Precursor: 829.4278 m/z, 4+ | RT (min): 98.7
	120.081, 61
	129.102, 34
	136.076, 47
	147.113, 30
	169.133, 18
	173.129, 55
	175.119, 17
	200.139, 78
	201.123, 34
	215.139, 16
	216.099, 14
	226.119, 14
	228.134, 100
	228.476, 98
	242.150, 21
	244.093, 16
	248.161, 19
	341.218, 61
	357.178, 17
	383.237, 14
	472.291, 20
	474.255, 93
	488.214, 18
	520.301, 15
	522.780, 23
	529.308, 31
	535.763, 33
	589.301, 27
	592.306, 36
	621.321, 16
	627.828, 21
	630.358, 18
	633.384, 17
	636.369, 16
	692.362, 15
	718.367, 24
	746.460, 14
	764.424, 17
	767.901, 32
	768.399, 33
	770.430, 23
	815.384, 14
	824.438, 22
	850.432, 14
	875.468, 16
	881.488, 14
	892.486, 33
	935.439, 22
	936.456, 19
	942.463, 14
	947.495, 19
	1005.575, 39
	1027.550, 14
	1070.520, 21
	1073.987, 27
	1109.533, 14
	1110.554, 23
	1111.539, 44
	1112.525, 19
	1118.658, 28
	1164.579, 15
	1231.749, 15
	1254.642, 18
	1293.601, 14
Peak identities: 147.11: y1 +K, 589.30: y5, 1111.54: y9, 718.37: b13^2, 767.90: b14^2 +V, 824.44: b15^2 +L, 129.10: y1-H2O, 120.08: imm(F), 768.40: b14^2+i
Top candidate: NHELSGLNKEELAVLLLQSDPFFMPEICK
P(correct): 0.60

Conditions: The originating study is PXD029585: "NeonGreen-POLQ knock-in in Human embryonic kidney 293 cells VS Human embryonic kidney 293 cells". Sampled organism(s): Homo sapiens. Experimental condition: strain: HEK-293T; material: nuclear extract; extract: mNeonGreen-Trap immunoprecipitation. Proteins were subjected to digestion with trypsin. These are HCD spectra acquired on Orbitrap Exploris 480.